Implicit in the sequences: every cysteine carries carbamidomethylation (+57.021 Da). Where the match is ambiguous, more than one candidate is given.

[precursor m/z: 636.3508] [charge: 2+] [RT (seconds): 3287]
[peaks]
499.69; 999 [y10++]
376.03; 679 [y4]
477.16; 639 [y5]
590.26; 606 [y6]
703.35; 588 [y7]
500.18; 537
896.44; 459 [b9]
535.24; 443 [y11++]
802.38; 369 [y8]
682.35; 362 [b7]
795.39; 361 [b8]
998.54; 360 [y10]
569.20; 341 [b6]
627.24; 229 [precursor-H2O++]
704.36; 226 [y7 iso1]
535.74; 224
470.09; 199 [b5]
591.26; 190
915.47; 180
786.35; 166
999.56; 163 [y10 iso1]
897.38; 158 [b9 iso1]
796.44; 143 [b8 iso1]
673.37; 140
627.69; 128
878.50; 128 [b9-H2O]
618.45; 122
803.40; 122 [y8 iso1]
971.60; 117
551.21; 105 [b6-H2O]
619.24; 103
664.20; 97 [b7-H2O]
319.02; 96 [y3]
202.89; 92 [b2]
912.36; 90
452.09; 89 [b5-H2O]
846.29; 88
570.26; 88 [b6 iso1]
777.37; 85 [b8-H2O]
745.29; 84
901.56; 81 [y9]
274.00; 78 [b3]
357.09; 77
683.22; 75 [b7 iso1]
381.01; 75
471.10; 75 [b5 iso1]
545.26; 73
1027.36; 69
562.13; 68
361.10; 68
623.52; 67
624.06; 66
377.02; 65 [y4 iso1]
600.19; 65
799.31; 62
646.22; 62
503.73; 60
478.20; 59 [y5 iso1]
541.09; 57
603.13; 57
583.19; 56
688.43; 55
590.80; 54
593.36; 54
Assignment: SDAPVVLITGGSR [99%]
PTMs: none
Molecular formula: C54H94N16O19
Calculated monoisotopic mass: 1270.6881 Da
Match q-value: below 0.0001
Order taken from the database: S1-D2, G11-R13

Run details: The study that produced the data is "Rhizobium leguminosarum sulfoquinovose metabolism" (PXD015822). The sample was obtained from Rhizobium cf. leguminosarum. Protease for the digest: trypsin. Precursors were fragmented using CID; instrument: LTQ Orbitrap Elite. Fragment masses are of low resolution, good to about 0.5 m/z.